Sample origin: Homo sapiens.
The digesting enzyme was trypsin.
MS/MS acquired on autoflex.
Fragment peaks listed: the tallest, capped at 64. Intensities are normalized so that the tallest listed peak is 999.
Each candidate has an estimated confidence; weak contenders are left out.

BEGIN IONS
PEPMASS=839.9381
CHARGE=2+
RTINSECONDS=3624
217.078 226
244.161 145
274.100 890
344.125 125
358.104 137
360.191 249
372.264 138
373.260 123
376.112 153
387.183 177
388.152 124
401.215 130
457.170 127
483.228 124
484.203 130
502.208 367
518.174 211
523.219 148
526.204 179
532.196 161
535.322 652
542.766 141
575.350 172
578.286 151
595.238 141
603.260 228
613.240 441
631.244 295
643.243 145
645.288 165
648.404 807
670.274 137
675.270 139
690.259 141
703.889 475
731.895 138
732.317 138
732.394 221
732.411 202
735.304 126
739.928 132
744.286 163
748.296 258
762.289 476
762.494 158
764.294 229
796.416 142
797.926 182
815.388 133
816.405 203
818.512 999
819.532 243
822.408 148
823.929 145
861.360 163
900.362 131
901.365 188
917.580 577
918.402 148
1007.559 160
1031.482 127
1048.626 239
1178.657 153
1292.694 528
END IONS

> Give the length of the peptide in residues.
Number of residues: 15.

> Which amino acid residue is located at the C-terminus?
Lysine [K].

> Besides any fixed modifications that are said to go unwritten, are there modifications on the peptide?
No, nothing to report.

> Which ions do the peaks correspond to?
244.16 -> y2 | 372.26 -> y3 | 535.32 -> y4 | 648.40 -> y5 | 818.51 -> y7 | 917.58 -> y8 | 1048.63 -> y9 | 1292.69 -> y11 | 731.90 -> y13(2+) | 796.42 -> y14(2+) | 217.08 -> b2 | 274.10 -> b3 | 387.18 -> b4 | 502.21 -> b5 | 631.24 -> b6 | 762.29 -> b7 | 861.36 -> b8 | 918.40 -> b9 | 1031.48 -> b10 | 484.20 -> b5-H2O | 613.24 -> b6-H2O | 744.29 -> b7-H2O | 900.36 -> b9-H2O | 603.26 -> a6 | 358.10 -> internal DEM-H2O | 376.11 -> internal DEM | 732.39 -> y13(2+) 13C

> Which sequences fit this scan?
SEGIDEMVGIIYKPK
Est. probability: 99%

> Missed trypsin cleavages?
None were missed.